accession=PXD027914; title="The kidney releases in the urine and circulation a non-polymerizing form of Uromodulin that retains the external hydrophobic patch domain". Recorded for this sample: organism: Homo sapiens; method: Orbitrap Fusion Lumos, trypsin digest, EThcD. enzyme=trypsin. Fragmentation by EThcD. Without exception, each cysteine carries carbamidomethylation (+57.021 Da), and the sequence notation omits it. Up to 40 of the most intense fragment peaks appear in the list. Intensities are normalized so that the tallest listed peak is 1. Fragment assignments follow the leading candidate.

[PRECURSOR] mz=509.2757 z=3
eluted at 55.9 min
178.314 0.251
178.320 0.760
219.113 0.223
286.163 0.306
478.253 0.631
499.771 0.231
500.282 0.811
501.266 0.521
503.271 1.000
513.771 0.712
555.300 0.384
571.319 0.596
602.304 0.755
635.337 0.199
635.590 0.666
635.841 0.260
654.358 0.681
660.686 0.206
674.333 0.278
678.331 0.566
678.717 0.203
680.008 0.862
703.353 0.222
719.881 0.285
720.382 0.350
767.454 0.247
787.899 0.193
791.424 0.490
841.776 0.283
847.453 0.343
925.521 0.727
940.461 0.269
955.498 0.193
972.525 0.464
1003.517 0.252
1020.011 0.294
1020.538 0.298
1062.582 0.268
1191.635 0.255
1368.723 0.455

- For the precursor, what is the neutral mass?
  The neutral mass is 1524.805 Da, from (m/z − 1.00728) × 3.

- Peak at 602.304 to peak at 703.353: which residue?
  The residue matching the gap of 101.049 is threonine (T), residue mass 101.048.

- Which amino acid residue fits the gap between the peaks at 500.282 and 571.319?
  The distance between the peaks is 71.037, which fits the residue mass of alanine (A), 71.037.

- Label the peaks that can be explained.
  b2 (219.11); y5(2+) (286.16); b9(2+) (478.25); y4 (500.28); precursor-H2O(3+) (503.27); b10(2+) (513.77); z5 (555.30); y5 (571.32); c5 (602.30); c6 (703.35); z13(2+) (719.88); z13(2+) 13C (720.38); z7 (767.45); z9 (925.52); b9 (955.50); c9 (972.53); z10 (1062.58); c13 (1368.72)

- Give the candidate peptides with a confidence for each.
  AFTQHTGLVAPLDR
Posterior probability: 0.99

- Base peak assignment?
  The peak at m/z 503.271 is the ion precursor-H2O(3+), which here means the whole peptide after loss of water.

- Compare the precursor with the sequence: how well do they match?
  The theoretical value, m/z 509.2756, yields a relative error of +0.3 ppm.

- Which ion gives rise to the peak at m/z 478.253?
  mz=478.253; ion=b9(2+); description=the first 9 residues (AFTQHTGLV), charge 2+

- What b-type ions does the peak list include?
  b2, b9 and b10.